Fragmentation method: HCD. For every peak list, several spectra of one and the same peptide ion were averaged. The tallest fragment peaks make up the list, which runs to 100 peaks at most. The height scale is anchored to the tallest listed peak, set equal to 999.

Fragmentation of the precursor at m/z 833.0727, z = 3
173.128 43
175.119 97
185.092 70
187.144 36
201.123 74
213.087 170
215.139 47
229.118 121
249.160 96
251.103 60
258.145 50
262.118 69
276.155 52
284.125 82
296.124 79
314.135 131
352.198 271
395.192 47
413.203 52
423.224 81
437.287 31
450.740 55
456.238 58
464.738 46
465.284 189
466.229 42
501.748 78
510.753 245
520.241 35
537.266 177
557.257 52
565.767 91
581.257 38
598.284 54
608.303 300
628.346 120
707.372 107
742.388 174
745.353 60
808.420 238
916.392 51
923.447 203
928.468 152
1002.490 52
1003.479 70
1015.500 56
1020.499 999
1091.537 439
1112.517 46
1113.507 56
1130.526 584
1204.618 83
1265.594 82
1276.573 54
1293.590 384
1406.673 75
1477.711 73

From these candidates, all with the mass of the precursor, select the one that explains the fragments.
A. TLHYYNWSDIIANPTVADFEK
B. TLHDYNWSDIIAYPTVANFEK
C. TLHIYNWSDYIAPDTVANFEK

(C)
Tally of matched b and y ions: 11 for A, 8 for B and 24 for C.

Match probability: 0.99
Assigned peaks: 173.128 = internal TV-CO | 185.092 = internal PD-CO | 187.144 = a2 | 201.123 = internal TV | 213.087 = internal PD | 215.139 = b2 | 258.145 = y2-H2O | 262.118 = internal NF | 276.155 = y2 | 284.125 = internal APD | 296.124 = internal PDT-H2O | 314.135 = internal PDT | 352.198 = b3 | 413.203 = internal PDTV | 423.224 = y3 | 437.287 = a4 | 464.738 = b7(2+) | 465.284 = b4 | 501.748 = y9-H2O(2+) | 510.753 = y9(2+) | 520.241 = y4-NH3 | 537.266 = y4 | 557.257 = b9-NH3(2+) | 565.767 = b9(2+) | 598.284 = internal PDTVAN | 608.303 = y5 | 628.346 = b5 | 707.372 = y6 | 742.388 = b6 | 808.420 = y7 | 923.447 = y8 | 928.468 = b7 | 1002.490 = y9-H2O | 1003.479 = y9-NH3 | 1015.500 = b8 | 1020.499 = y9 | 1091.537 = y10 | 1112.517 = b9-H2O | 1113.507 = b9-NH3 | 1130.526 = b9 | 1204.618 = y11 | 1265.594 = a10 | 1276.573 = b10-NH3 | 1293.590 = b10 | 1406.673 = b11 | 1477.711 = b12